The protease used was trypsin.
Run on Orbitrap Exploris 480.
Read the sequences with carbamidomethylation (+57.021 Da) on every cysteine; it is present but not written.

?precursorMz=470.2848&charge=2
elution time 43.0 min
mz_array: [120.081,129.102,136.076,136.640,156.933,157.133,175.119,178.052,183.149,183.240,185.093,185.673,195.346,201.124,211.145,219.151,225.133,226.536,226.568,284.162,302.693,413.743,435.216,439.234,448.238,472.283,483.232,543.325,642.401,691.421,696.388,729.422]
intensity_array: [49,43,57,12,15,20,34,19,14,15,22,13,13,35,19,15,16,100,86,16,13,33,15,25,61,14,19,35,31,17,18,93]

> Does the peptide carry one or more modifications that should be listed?
No.

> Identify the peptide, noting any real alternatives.
LPSVAPLSR [99%]

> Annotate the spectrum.
y1	175.12
y5	543.33
y7	729.42
y8^2+	413.74
b2	211.15
a2	183.15
int PSV	284.16

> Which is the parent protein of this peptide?
non-specific serine/threonine protein kinase (DAEQUDRAFT_761156, A0A165U221, Daedalea quercina), residues 1095 to 1103; the same sequence is also encoded elsewhere (other genes: 1).

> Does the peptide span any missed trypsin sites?
The peptide contains none.

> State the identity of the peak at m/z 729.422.
The peak at m/z 729.422 is y7: the last 7 residues (SVAPLSR), charge 1+.

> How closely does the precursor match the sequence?
Taking 470.2847 as the calculated m/z, the error equals +0.1 ppm.